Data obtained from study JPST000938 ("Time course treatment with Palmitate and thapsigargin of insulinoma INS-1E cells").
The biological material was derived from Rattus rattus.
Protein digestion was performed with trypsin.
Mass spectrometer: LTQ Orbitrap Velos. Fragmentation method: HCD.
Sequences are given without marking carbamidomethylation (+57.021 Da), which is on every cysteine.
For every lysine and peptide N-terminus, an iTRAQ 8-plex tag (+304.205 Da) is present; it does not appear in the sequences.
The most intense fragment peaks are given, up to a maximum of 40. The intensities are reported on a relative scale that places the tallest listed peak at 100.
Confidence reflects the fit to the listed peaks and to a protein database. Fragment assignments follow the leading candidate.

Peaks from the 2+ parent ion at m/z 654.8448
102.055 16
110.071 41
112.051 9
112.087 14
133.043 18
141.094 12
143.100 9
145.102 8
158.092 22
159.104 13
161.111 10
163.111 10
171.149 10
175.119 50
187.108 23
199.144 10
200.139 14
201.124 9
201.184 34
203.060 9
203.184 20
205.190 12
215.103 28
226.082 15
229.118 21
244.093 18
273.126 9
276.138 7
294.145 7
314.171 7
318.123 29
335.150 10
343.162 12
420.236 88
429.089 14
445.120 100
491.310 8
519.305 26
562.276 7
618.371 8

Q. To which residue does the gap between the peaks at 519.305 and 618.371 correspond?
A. The two peaks differ by 99.066; this matches valine (V), residue mass 99.068.

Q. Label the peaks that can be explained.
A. 175.119 y1, 335.150 y2, 562.276 y4, 420.236 b1, 519.305 b2, 618.371 b3, 158.092 y1-NH3, 318.123 y2-NH3, 273.126 y4-NH3²⁺, 491.310 a2, 343.162 internal VEN, 102.055 immonium E, 112.087 immonium R-NH3, 133.043 immonium C(cam)

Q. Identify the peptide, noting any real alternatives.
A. DVVENICR, high